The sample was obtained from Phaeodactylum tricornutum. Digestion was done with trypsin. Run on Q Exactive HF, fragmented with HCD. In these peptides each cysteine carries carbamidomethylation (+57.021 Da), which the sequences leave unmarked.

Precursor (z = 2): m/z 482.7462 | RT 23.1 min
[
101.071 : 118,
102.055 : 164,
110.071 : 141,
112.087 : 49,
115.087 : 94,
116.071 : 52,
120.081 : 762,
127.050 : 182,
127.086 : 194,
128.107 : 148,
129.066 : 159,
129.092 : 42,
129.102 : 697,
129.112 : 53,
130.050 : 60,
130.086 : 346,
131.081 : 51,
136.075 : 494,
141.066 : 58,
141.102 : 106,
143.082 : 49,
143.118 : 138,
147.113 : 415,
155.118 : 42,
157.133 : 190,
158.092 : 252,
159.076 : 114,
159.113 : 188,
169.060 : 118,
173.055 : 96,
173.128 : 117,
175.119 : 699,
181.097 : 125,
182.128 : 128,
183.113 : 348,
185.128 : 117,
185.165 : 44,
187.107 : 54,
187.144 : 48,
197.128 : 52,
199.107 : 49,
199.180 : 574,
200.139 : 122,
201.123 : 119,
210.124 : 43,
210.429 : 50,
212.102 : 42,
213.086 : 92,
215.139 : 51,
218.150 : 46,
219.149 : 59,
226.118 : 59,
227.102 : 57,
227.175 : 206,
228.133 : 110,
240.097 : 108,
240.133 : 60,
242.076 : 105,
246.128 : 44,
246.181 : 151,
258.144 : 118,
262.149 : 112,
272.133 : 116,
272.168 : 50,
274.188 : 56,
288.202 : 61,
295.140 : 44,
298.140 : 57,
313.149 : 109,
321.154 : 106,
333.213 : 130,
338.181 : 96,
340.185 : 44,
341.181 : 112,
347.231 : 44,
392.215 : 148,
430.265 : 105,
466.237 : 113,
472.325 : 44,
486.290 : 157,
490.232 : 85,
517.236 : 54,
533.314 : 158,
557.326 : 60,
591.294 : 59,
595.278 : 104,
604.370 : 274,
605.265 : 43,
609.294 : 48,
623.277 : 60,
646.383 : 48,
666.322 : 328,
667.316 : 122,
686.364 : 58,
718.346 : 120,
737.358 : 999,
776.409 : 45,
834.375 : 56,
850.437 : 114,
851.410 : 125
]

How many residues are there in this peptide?
The peptide has 9 residues.

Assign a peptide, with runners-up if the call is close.
INAGAFESR
Estimated probability: 0.99

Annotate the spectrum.
175.119 -> y1; 262.149 -> y2; 609.294 -> y5; 666.322 -> y6; 737.358 -> y7; 851.410 -> y8; 228.133 -> b2; 158.092 -> y1-NH3; 591.294 -> y5-H2O; 834.375 -> y8-NH3; 210.124 -> b2-H2O; 338.181 -> b4-H2O; 200.139 -> a2; 102.055 -> imm E; 112.087 -> imm R-NH3; 120.081 -> imm F; 129.112 -> imm R

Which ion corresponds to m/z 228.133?
m/z: 228.133 | Ion: b2 | Description: the first 2 residues (IN), charge 1+

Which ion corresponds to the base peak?
Peak m/z 737.358 -> y7: the last 7 residues (AGAFESR), charge 1+.

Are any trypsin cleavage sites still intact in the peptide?
Zero.

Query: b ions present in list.
b2.